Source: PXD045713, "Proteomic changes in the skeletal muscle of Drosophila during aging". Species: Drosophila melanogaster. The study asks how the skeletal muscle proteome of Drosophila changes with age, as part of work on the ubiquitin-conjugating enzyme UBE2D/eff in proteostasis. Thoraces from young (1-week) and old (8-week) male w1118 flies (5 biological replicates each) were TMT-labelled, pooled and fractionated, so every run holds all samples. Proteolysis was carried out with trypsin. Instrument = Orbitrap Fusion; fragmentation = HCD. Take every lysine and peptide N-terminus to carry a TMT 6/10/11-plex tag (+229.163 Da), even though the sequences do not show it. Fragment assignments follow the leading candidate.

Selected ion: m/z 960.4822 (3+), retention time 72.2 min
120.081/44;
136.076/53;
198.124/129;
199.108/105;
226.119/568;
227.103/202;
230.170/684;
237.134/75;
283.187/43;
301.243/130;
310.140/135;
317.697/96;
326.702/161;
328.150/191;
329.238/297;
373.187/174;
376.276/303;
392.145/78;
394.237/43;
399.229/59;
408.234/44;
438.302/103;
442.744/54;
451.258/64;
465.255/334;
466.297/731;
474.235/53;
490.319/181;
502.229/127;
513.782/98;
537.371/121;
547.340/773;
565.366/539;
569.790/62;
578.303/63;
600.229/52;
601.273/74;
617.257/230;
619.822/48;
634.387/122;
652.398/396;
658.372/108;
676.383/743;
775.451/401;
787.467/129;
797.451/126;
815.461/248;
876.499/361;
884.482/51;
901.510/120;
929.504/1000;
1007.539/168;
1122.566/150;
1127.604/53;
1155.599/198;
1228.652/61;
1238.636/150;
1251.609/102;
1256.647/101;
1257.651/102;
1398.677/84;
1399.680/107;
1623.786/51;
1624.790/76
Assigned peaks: 376.276 y1, 490.319 y2, 547.340 y3, 676.383 y4, 775.451 y5, 876.499 y6, 1007.539 y7, 1122.566 y8, 1251.609 y9, 1398.677 y10, 1623.786 y12, 329.238 b1, 466.297 b2, 565.366 b3, 283.187 b3 2+, 652.398 b4, 326.702 b4 2+, 815.461 b5, 408.234 b5 2+, 929.504 b6, 465.255 b6 2+, 513.782 b7 2+, 1155.599 b8, 578.303 b8 2+, 1256.647 b9, 658.372 y4-H2O, 634.387 b4-H2O, 317.697 b4-H2O 2+, 797.451 b5-H2O, 399.229 b5-H2O 2+, 569.790 b8-NH3 2+, 1238.636 b9-H2O, 619.822 b9-H2O 2+, 301.243 a1, 438.302 a2, 537.371 a3, 787.467 a5, 901.510 a6, 1127.604 a8, 1228.652 a9, 198.124 internal PQ-CO, 199.108 internal TP, 226.119 internal PQ, 227.103 internal PE, 237.134 internal HV, 310.140 internal PET-H2O, 328.150 internal PET, 373.187 internal PQF, 392.145 internal FED, 474.235 internal TPQF, 502.229 internal PQFE, 617.257 internal PQFED, 120.081 F immonium, 136.076 Y immonium, 230.170 tag ion, 1257.651 b9 iso1, 1399.680 y10 iso1, 1624.790 y12 iso1
Putative peptide: VHVSYNPETPQFEDMTVEGNK
Est. probability: 99%
Chemical formula: C121[13C]8H197N29[15N]2O41S
Calculated mass: 2878.4213 Da
Precursor mass error: +1.2 ppm
Intensity explained: 97%
Measured neutral mass: 2878.425 Da
Residues the ladder does not order: P10-Q11